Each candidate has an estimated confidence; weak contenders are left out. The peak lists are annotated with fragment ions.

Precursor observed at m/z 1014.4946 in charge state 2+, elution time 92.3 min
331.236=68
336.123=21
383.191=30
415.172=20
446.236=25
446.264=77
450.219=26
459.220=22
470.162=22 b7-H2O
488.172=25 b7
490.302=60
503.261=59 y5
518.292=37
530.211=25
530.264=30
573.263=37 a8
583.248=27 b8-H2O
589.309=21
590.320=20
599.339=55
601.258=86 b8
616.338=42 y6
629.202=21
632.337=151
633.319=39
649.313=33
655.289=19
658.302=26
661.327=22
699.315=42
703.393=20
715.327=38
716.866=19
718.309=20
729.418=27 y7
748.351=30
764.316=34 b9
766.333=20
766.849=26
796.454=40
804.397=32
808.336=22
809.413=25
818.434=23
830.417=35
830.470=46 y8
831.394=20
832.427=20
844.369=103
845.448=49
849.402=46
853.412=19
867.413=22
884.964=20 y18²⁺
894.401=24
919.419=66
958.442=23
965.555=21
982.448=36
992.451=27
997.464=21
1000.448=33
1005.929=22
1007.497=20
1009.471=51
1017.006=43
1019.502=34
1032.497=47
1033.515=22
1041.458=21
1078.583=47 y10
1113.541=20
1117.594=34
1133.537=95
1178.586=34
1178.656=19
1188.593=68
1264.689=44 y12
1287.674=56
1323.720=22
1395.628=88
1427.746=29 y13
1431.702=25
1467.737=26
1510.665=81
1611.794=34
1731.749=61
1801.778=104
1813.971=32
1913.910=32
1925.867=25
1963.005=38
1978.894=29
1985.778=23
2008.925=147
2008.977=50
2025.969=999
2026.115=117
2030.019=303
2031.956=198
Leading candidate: DGSGGGGIYSVTFTLISGPSR [fairly high]
Mass error: -10.5 ppm | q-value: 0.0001 | Neutral mass: 2026.975 Da

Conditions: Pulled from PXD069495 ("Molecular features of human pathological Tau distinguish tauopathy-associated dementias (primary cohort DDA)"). The sample was prepared from Homo sapiens. Conditions of this sample: material: cerebral cortex; clinical group: chronic traumatic encephalopathy; extract: sarkosyl-insoluble fraction. The protein sample was treated with trypsin for digestion. The data come from timsTOF Pro.